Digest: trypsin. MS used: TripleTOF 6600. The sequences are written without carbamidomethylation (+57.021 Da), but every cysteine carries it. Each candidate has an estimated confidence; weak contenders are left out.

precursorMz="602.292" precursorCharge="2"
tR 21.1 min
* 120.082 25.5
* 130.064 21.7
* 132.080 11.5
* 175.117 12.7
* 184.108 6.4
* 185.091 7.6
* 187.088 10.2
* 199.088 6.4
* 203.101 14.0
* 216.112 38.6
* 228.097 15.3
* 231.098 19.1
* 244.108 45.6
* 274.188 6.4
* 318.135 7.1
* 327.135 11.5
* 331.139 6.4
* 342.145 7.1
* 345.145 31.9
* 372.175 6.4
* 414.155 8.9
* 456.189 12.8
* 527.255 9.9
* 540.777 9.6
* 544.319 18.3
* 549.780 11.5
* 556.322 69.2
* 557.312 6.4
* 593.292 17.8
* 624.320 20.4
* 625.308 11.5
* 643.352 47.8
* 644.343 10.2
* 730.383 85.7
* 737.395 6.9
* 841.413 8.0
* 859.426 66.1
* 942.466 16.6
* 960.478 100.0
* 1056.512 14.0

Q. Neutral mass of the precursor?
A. Using (m/z − 1.00728) × 2, the mass is 1202.569 Da.

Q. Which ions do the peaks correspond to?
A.
175.117,y_1
185.091,int SP
203.101,int TE-CO
216.112,a_2
231.098,int TE
244.108,b_2
274.188,y_2
456.189,b_4-H2O
556.322,y_5
593.292,prec-H2O²⁺
643.352,y_6
730.383,y_7
841.413,y_8-H2O
859.426,y_8
942.466,y_9-H2O
960.478,y_9

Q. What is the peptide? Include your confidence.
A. GWTESSPANVR
Probability correct: 99%

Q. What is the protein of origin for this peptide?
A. Coatomer subunit alpha (LOC101503611, A0A1S3E3V6), residues 981 to 991.

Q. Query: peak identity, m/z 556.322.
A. The ion observed at m/z 556.322 is y_5. It represents the last 5 residues (PANVR), charge 1+.

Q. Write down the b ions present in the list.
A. b2.